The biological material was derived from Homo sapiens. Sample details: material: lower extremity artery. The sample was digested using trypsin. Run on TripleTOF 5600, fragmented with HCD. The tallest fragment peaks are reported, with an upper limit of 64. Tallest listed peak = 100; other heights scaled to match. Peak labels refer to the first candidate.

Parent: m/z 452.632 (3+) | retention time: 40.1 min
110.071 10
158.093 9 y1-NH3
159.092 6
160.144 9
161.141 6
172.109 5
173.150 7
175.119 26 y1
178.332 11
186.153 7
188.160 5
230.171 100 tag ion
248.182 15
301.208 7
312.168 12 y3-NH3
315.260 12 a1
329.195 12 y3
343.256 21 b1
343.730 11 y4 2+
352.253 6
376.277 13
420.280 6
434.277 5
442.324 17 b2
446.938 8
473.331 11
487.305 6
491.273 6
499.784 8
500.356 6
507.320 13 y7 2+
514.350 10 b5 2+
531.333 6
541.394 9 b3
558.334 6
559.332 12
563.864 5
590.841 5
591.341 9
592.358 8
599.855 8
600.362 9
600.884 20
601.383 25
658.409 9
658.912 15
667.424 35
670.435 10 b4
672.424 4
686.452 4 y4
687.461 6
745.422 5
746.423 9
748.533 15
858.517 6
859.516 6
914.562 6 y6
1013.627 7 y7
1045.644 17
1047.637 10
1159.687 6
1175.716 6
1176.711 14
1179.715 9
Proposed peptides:
* [TMT6plex]-IVVEK[TMT6plex]PGR - 0.99
Molecular formula: C56[13C]8H112N14[15N]2O15 | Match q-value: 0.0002 | Source protein: Titin (TTN, Q8WZ42) | Position in protein: 12177-12184 | Organism: Homo sapiens | Observed mass: 1354.874 Da | Residues the ladder does not order: P6-G7